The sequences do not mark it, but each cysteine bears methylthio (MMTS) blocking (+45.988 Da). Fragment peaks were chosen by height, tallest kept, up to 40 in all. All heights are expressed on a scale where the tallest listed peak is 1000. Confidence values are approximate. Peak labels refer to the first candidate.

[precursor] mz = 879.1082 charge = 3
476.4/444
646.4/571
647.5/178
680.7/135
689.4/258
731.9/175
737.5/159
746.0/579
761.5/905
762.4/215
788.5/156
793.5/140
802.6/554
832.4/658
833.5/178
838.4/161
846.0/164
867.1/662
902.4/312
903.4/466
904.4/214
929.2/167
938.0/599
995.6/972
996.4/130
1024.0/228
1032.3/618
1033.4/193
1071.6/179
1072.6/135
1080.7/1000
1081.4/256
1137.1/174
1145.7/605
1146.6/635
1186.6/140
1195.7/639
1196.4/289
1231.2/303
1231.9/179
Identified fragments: 476.4 [y4]; 646.4 [y6 +GI]; 761.5 [y7 +D]; 832.4 [y8 +A]; 903.4 [y9 +A]; 1032.3 [y10 +E]; 1145.7 [y11 +I]; 689.4 [b12^2]; 746.0 [b13^2 +I]; 802.6 [b14^2 +I]; 867.1 [b15^2 +E]; 902.4 [b16^2 +A]; 938.0 [b17^2 +A]; 995.6 [b18^2 +D]; 1024.0 [b19^2 +G]; 1080.7 [b20^2 +I]; 1195.7 [b22^2 +MV]; 1231.2 [b23^2 +A]; 793.5 [b14-H2O^2]; 1137.1 [b21-H2O^2]; 1186.6 [b22-H2O^2]; 929.2 [b17-H2O^2 or y17^2]; 1071.6 [y20^2 or b20-H2O^2]; 647.5 [y6 iso1]; 762.4 [y7 iso1]; 833.5 [y8 iso1]; 904.4 [y9 iso1]; 1033.4 [y10 iso1]
Rank 1: IENHQGVQNLDEIIEAADGIMVAR (prob. 99%)
Mods: none
Calculated mass: 2634.3072 Da
Error: -1.7 ppm
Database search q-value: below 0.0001
Measured neutral mass: 2634.303 Da

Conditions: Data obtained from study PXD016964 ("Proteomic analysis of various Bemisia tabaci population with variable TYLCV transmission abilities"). Sample from Bemisia tabaci. Conditions of this sample: material: whole adult insects; medium: cotton seedlings. The protease here was trypsin. MS/MS acquired on LTQ Orbitrap Velos. Expect fragment mass errors of up to 0.5 m/z.